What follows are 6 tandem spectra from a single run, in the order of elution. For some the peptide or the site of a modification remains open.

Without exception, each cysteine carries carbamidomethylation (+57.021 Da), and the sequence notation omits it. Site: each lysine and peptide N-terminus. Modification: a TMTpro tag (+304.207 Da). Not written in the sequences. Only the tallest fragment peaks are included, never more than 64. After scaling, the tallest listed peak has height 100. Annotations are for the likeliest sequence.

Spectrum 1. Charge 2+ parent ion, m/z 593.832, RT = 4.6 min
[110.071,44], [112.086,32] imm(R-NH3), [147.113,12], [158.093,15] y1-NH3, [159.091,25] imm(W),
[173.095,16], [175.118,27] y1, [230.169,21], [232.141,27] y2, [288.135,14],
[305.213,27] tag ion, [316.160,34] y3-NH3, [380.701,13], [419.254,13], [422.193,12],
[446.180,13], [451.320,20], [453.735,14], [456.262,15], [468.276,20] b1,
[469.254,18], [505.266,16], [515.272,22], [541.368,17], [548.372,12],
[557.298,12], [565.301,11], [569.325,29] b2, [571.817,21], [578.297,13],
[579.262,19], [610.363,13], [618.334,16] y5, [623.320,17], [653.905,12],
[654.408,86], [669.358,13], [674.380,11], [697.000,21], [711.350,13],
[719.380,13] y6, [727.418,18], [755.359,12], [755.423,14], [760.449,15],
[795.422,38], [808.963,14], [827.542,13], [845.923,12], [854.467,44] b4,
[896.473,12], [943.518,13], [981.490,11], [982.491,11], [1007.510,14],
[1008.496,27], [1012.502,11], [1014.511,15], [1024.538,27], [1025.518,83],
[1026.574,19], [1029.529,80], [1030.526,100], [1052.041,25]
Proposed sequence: YTWVTGR (98%)
Observed mass: 1185.649 Da

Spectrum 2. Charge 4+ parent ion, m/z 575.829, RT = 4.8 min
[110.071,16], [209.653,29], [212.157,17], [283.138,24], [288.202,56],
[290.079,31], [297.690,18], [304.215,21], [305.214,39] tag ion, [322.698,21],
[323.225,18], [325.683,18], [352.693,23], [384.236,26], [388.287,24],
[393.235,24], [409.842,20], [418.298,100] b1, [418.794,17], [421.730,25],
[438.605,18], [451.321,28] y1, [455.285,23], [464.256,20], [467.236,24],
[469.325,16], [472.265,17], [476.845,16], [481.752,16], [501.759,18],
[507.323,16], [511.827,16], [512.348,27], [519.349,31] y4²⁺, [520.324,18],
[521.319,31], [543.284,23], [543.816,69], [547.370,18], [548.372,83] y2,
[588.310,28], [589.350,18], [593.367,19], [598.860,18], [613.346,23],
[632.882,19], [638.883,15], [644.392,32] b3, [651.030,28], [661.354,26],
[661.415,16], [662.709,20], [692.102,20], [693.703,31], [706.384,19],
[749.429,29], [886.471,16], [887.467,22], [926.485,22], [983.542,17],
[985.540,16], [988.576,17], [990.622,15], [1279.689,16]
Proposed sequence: LPECEAVCGKPK (90%)
Observed mass: 2299.287 Da

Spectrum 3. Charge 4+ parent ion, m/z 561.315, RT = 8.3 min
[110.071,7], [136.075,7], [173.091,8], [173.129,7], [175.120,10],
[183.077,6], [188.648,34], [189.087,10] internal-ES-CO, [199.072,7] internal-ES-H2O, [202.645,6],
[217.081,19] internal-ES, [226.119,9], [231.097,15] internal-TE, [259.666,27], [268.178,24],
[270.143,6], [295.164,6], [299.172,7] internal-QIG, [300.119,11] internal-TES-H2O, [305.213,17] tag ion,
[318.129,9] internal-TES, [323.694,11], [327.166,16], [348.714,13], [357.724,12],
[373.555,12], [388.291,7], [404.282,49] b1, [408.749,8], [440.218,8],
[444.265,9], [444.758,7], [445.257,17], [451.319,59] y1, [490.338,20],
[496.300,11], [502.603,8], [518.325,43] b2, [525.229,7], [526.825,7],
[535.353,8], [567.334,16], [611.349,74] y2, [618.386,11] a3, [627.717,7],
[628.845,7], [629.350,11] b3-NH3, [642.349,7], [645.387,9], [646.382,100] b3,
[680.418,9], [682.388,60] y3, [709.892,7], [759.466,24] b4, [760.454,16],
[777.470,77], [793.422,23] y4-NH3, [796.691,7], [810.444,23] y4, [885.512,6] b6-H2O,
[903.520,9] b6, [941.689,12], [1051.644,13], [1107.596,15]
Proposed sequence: VNQIGSVTESLQACK (75%); alternatively VNQIGSVTESIQACK (25%)
Observed mass: 2241.231 Da

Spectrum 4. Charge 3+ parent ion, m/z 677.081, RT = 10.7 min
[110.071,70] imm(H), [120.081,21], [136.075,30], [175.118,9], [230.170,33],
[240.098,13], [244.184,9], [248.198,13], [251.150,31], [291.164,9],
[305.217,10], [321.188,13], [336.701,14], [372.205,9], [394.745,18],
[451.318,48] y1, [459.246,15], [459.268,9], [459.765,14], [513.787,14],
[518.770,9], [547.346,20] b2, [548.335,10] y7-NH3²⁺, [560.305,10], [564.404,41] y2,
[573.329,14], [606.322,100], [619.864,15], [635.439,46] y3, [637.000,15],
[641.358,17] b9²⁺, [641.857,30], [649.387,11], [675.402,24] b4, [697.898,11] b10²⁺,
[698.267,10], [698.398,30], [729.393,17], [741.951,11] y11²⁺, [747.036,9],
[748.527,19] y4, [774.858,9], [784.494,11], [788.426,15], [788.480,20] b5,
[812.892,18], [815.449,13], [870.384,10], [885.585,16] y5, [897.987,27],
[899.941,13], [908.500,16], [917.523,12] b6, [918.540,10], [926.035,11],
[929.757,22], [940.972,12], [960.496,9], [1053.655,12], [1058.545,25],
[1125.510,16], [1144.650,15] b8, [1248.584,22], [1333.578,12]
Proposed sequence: LEAGLEQVHLALK (99%)
Observed mass: 2028.221 Da

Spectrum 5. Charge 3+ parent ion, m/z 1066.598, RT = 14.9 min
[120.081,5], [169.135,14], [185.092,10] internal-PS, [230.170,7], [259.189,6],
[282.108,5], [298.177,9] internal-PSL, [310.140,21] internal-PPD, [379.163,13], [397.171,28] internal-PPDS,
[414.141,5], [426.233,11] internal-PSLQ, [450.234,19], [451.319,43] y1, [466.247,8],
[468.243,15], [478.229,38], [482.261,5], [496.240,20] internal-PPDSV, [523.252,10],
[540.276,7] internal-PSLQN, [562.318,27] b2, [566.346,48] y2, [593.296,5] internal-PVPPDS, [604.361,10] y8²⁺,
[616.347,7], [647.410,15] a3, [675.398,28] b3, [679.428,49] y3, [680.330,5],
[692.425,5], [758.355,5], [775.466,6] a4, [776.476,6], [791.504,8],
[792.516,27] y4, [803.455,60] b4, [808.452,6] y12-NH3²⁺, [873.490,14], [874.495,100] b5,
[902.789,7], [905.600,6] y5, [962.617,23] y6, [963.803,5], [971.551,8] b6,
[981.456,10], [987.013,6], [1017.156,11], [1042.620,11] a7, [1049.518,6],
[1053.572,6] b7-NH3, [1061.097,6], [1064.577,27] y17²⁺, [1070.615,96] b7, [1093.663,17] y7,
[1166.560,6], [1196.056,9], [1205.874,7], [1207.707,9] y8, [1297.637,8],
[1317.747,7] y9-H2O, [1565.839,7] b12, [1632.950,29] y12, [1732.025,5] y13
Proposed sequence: EQLQAPVPPDSVPSLQNMGLLLDK (99%)
Observed mass: 3196.772 Da

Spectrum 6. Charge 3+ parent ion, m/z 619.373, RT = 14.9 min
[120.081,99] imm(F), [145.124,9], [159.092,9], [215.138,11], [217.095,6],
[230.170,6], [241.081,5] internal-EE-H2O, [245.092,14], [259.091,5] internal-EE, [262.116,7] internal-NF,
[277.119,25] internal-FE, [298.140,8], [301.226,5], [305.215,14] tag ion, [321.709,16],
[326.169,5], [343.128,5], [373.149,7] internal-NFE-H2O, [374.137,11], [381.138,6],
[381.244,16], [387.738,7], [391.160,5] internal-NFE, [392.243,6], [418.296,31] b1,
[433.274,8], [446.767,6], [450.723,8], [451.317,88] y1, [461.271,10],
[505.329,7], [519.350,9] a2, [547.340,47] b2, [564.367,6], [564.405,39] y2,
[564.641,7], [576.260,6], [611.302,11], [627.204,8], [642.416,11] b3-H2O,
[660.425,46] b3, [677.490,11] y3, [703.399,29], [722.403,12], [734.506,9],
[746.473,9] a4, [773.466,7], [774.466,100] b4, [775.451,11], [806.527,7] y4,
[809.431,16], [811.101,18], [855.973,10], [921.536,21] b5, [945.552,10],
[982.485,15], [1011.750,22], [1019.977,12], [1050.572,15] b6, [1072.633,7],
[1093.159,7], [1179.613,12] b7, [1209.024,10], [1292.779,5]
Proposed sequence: LEINFEELLK (99%)
Observed mass: 1855.097 Da

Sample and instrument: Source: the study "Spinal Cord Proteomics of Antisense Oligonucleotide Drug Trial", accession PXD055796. The analysed material came from Homo sapiens. The sample: run type: fraction series; material: spinal cord tissue; extract: high-pH reversed-phase peptide fraction; fraction: 05. Digested with trypsin. Mass spectrometer: Orbitrap Astral. Fragmentation method: HCD.